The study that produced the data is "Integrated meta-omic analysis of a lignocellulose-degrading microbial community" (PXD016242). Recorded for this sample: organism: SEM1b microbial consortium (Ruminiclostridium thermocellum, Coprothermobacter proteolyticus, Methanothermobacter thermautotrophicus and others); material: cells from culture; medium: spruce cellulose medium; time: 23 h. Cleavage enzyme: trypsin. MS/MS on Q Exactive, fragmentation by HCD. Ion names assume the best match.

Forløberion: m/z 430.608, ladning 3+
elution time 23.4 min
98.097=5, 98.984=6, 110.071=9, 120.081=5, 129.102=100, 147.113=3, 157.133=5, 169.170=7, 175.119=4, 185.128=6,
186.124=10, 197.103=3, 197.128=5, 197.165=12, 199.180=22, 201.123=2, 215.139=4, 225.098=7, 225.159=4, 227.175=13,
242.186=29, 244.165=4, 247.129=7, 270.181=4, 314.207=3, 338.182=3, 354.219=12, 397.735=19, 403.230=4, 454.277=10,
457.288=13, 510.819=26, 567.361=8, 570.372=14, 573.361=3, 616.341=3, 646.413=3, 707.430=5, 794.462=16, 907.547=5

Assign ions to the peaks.
y1 +K at 147.113; y2 +P at 244.165; y4 +GR at 457.288; y5 +L at 570.372; y6 +H at 707.430; y6^2+ at 354.219; y7 +S at 794.462; y7^2+ at 397.735; y8 +I at 907.547; y8^2+ at 454.277; y9^2+ +L at 510.819; y10^2+ +I at 567.361; b2 +(cam)-VI at 270.181; a1 at 129.102; a2 at 242.186; internal-SH-CO at 197.103; internal-IL-CO at 199.180; internal-IS at 201.123; internal-SH at 225.098; internal-IL at 227.175; internal-LIS at 314.207; internal-ISH at 338.182; immonium H at 110.071

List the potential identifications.
1) (cam)-VILISHLGRPK (90%)

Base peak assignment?
You are looking at a1 at m/z 129.102, which corresponds to the first residue (V), charge 1+, minus CO.

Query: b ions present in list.
b2.

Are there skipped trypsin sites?
None were missed.

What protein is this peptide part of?
Phosphoglycerate kinase (pgk, B5Y8I0, Coprothermobacter proteolyticus), residues 55 to 65.